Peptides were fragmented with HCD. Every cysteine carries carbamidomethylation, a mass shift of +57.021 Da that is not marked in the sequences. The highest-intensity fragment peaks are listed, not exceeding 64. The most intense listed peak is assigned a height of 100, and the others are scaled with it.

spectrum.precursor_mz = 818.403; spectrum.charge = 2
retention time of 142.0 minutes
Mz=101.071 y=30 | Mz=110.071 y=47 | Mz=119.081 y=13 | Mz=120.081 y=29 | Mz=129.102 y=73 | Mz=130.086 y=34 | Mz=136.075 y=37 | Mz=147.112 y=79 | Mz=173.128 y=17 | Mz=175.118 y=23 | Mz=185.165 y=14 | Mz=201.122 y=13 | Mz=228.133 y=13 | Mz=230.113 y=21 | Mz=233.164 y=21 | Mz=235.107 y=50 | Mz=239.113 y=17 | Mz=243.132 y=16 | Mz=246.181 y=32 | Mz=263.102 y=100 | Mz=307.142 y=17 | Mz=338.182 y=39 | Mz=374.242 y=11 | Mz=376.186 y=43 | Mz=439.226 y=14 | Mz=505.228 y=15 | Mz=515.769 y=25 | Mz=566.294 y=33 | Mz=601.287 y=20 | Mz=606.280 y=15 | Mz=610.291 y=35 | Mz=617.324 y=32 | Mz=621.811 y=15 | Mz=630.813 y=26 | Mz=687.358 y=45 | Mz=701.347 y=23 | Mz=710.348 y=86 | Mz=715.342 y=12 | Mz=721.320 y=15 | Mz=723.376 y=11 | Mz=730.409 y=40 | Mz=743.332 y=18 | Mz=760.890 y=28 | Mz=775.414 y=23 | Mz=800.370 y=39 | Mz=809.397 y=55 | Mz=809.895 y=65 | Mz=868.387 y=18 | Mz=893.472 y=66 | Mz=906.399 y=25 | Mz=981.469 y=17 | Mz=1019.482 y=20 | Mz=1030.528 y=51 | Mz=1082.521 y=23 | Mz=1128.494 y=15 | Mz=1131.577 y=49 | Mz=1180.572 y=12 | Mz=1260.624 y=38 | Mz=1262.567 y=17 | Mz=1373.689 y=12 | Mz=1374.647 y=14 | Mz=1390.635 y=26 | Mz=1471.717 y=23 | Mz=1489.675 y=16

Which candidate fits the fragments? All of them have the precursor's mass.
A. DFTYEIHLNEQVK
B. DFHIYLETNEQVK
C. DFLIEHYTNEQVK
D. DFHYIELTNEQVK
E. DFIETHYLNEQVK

It's E: DFIETHYLNEQVK.

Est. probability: 99%
Interpreted peaks: 263.10 b2 | 147.11 y1 | 129.10 y1-H2O | 893.47 y7 | 809.90 parent-NH3++ | 809.40 parent-H2O++ | 1030.53 y8 | 235.11 a2 | 1131.58 y9 | 110.07 immonium H | 687.36 y11++ | 376.19 b3 | 730.41 y6 | 1260.62 y10 | 136.08 immonium Y | 130.09 y1-NH3 | 566.29 y9++ | 246.18 y2 | 617.32 y5 | 101.07 immonium Q | 120.08 immonium F | 760.89 y12++ | 630.81 y10++ | 1390.64 b11 | 906.40 b7 | 515.77 y8++ | 1019.48 b8 | 743.33 b6 | 1262.57 b10 | 239.11 int TH | 243.13 int IE | 606.28 b5 | 505.23 b4 | 621.81 y10-H2O++ | 228.13 int LN | 715.34 a6 | 374.24 y3